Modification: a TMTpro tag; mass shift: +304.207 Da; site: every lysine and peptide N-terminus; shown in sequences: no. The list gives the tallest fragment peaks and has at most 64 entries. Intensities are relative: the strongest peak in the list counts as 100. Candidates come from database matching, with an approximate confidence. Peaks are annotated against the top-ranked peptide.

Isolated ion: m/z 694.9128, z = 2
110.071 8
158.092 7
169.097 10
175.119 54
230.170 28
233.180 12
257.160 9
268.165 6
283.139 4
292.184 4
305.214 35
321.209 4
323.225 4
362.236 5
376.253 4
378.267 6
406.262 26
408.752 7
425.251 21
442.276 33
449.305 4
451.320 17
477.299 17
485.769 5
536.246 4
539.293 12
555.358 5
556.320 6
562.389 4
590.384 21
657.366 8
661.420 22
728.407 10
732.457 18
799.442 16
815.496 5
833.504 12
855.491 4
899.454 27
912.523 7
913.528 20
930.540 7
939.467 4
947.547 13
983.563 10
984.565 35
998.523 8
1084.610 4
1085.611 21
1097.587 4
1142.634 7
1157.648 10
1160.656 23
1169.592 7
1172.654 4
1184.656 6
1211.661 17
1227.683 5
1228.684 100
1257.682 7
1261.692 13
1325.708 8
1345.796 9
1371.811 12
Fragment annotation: y1-NH3 (158.092) | int PA (169.097) | y1 (175.119) | y2-NH3 (257.160) | int PAV (268.165) | int NPA (283.139) | whole tag (305.214) | a1 (378.267) | b1 (406.262) | y4-NH3 (425.251) | y4 (442.276) | a2 (449.305) | b2 (477.299) | y5-NH3 (539.293) | y5 (556.320) | a3 (562.389) | b3 (590.384) | y6 (657.366) | b4 (661.420) | y7 (728.407) | b5 (732.457) | y8 (799.442) | b6-H2O (815.496) | b6 (833.504) | y9 (912.523) | b7 (947.547) | y10 (983.563)
Possible peptides:
1) TALAATNPAVR (firm)
Modified residues: only the fixed ones
Calculated mass: 1387.8108 Da
Precursor error: +0.2 ppm
Intensity explained: 46%
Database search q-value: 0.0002
Observed mass: 1387.811 Da
Residues whose order the peaks leave open: P8-V10

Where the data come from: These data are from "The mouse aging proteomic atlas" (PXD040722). Sample species: Mus musculus. Sample conditions: strain: C57BL/6J; genotype: wild type; mixed in run: ages 6, 15, 24 and 30 months. Protease: trypsin. The mass spectrometer was Orbitrap Fusion Lumos.